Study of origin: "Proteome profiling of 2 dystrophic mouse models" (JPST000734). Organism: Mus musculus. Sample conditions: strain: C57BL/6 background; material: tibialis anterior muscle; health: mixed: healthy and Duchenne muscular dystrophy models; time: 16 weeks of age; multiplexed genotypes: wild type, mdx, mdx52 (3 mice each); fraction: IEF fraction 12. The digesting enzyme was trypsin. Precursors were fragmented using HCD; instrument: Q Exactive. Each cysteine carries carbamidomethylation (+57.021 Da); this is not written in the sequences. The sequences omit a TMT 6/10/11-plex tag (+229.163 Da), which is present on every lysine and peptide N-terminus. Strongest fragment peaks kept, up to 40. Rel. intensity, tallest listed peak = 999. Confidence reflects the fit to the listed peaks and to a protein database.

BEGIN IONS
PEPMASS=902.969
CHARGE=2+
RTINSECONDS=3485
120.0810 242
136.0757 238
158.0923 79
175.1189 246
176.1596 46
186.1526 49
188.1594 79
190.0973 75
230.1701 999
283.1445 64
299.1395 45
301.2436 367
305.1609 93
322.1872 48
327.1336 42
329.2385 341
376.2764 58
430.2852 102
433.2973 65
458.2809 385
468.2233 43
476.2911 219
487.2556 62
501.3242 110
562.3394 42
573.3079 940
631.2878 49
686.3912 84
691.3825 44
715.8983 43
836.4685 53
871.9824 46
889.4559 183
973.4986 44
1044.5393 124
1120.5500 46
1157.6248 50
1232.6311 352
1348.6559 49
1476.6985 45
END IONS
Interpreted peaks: 175.1189 y1, 322.1872 y2, 889.4559 y7, 1232.6311 y10, 1476.6985 y12, 329.2385 b1, 458.2809 b2, 573.3079 b3, 686.3912 b4, 973.4986 b7, 1044.5393 b8, 1157.6248 b9, 158.0923 y1-NH3, 305.1609 y2-NH3, 468.2233 y3-NH3, 631.2878 y4-NH3, 301.2436 a1, 430.2852 a2, 299.1395 int YY-CO, 327.1336 int YY, 120.0810 Imm-F, 136.0757 Imm-Y, 230.1701 cleaved tag
Top candidate: VEN[+0.9840]LTEGAIYYFR - 0.99
Mods: deamidation on N3
Chemical formula: C81[13C]4H126N17[15N]O25
Theoretical neutral mass: 1803.9246 Da
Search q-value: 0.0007
Measured neutral mass: 1803.923 Da
Order not fixed by the main ion series: T5-E6